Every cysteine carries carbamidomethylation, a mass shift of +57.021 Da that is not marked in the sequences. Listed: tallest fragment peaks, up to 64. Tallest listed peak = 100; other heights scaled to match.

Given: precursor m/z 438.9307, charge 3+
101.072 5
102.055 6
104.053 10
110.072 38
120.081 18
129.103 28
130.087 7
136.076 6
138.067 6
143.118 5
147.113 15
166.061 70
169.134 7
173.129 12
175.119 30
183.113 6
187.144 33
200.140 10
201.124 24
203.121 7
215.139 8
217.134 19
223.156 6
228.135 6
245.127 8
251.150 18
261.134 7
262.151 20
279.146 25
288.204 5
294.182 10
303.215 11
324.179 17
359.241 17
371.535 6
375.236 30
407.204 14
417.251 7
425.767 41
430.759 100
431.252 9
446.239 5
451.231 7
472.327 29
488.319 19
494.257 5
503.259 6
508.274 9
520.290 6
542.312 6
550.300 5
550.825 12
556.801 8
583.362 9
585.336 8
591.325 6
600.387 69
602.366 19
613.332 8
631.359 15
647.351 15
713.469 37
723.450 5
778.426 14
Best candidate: TLKEQLNLLSR
Confidence: confident, 99%
PTMs: none
Chemical formula: C57H103N17O18
Monoisotopic mass: 1313.7667 Da
Precursor mass error: +2.7 ppm
Explained intensity: 20%
Bonds covered: 6 of 10
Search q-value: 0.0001
Protein: Golgb1 protein (Golgb1, B2RWW2)
Location: 931-941
Taxon: Mus musculus
Neutral mass: 1313.770 Da
Residues whose order the peaks leave open: T1-L2, K3-L6
Fragment matches:
101.072 imm Q
102.055 imm E
175.119 y(1)
187.144 a(2)
215.139 b(2)
245.127 y(2)-NH3
262.151 y(2)
375.236 y(3)
488.319 y(4)
542.312 y(9)-NH3++
550.825 y(9)++
585.336 y(5)-NH3
602.366 y(5)

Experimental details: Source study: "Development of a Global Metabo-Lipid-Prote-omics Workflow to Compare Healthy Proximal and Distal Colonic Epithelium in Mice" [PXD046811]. Taxon: Mus musculus. The sample: genotype: wild type; health: healthy. Digestion was done with trypsin. Run on Q Exactive HF-X, fragmented with HCD.